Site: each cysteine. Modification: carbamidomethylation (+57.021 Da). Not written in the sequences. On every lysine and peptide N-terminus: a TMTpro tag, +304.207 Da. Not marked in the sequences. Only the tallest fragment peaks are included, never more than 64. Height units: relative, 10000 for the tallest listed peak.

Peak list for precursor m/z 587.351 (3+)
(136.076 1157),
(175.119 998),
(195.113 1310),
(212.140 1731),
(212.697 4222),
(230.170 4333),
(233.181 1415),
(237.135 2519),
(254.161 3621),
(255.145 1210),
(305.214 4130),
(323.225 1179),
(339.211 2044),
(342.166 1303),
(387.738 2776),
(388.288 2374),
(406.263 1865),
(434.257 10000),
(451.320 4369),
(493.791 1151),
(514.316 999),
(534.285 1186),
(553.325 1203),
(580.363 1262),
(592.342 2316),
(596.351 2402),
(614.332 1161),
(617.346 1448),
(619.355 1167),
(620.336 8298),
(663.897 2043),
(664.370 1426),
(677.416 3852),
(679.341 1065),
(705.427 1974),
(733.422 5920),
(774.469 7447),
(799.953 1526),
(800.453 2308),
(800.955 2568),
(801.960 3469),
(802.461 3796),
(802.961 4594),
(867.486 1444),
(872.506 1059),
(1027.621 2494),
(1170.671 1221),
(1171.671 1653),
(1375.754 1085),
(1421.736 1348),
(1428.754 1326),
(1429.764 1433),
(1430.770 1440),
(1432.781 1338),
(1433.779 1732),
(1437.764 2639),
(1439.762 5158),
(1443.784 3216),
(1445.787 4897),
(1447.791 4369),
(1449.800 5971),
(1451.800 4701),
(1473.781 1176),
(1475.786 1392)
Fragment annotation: 451.320 [y1 +K], 580.363 [y2 +E], 677.416 [y3 +P], 339.211 [y3^2], 774.469 [y4 +P], 387.738 [y4^2], 1027.621 [y6 +PR], 514.316 [y6^2], 663.897 [y8^2 +WI], 434.257 [b1 +E], 620.336 [b2 +W], 733.422 [b3 +I], 493.791 [b5^2 +PR], 406.263 [a1], 592.342 [a2], 705.427 [a3], 553.325 [int WIPR], 305.214 [tag ion]
Best candidate: EWIPRPPEK
Certainty: 0.99
Modified residues: only the fixed ones | Monoisotopic mass: 1759.0278 Da | Intensity explained: 38% | Backbone bonds with an ion: 7 of 8 | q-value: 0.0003 | Protein match: Platelet-activating factor acetylhydrolase IB subunit alpha (Pafah1b1, P63004) | Position in protein: 93-101 | Organism: Rattus norvegicus | Order not fixed by the main ion series: P4-R5

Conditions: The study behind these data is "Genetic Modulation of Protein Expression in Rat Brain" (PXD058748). Species of origin: Rattus norvegicus. Experimental condition: material: whole brain. Digestion: trypsin. Data were collected with HCD fragmentation on Orbitrap Fusion.